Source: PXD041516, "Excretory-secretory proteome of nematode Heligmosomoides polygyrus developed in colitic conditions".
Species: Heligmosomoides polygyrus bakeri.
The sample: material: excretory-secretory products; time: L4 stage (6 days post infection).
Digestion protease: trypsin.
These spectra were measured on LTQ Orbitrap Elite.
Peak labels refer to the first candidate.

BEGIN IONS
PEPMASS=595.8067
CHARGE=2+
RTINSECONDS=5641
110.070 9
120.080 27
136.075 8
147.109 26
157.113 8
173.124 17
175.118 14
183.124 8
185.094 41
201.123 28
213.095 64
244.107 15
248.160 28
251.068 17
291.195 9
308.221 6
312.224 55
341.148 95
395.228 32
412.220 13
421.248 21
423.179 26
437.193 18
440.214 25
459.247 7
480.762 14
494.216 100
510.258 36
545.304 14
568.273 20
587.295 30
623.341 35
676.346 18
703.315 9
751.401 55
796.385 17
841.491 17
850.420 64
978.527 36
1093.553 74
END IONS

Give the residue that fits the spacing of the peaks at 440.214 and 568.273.
The two peaks differ by 128.059; this matches glutamine (Q), residue mass 128.059.

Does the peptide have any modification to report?
No, there is none to report.

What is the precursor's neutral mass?
That works out to 1189.599 Da: (m/z − 1.00728) × 2.

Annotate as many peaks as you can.
248.160 = y2 +TK; 395.228 = y3 +F; 510.258 = y4 +D; 623.341 = y5 +I; 751.401 = y6 +Q; 978.527 = y8 +QV; 1093.553 = y9 +D; 341.148 = b3 +PDQ; 440.214 = b4 +V; 568.273 = b5 +Q; 796.385 = b7 +ID; 480.762 = y8-H2O++; 185.094 = a2; 412.220 = a4; 587.295 = precursor-NH3++; 120.080 = Imm-F

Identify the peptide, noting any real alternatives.
1. PDQVQIDFTK	confident, 99%